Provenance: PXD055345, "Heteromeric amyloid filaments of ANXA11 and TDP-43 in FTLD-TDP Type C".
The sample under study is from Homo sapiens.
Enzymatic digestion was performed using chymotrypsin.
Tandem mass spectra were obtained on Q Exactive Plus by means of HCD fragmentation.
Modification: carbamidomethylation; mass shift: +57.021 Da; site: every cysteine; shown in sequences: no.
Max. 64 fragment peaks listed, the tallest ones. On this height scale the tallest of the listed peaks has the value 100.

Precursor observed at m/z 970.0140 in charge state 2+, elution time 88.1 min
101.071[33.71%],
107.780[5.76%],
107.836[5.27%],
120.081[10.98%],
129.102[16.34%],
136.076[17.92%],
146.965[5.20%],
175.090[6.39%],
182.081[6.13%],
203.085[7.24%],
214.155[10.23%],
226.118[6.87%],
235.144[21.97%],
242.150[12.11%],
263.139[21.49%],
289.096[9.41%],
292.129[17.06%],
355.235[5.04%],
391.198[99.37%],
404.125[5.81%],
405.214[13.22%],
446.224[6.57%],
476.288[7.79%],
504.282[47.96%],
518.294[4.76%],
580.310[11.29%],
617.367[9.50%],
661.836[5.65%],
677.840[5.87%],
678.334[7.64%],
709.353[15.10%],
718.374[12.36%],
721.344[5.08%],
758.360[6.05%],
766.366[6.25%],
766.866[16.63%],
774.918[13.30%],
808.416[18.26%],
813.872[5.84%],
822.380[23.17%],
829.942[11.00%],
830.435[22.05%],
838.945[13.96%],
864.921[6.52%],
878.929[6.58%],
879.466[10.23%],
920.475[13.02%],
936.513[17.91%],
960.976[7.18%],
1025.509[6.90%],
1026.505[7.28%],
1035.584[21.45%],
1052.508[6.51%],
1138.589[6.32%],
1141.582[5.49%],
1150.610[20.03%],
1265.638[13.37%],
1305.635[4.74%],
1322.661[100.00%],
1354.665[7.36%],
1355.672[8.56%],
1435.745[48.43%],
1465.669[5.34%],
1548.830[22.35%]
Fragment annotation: 182.081 y(1) +Y, 580.310 y(4) +RIE, 709.353 y(5) +E, 808.416 y(6) +V, 936.513 y(7) +K, 1035.584 y(8) +V, 518.294 y(8)++, 1150.610 y(9) +D, 1265.638 y(10) +D, 1322.661 y(11) +G, 661.836 y(11)++, 1435.745 y(12) +I, 718.374 y(12)++, 1548.830 y(13) +L, 774.918 y(13)++, 838.945 y(14)++ +Q, 920.475 y(15)++ +Y, 263.139 b(2) +VY, 391.198 b(3) +Q, 504.282 b(4) +L, 617.367 b(5) +I, 1305.635 y(11)-NH3, 829.942 y(14)-H2O++, 830.435 y(14)-NH3++, 235.144 a(2), 476.288 a(4), 214.155 int(QL-CO), 242.150 int(QL), 292.129 int(YQ), 355.235 int(QLI), 405.214 int(YQL), 101.071 immonium Q, 136.076 immonium Y
Putative peptide: VYQLIGDDVKVERIEY (confidence 0.99)
PTMs: none
Chemical formula: C88H139N21O28
Monoisotopic mass: 1938.0098 Da
Error: +1.9 ppm
Intensity explained: 74%
Bonds covered: 13 of 15
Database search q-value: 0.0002
Organism: Homo sapiens
Order taken from the database: R13-E15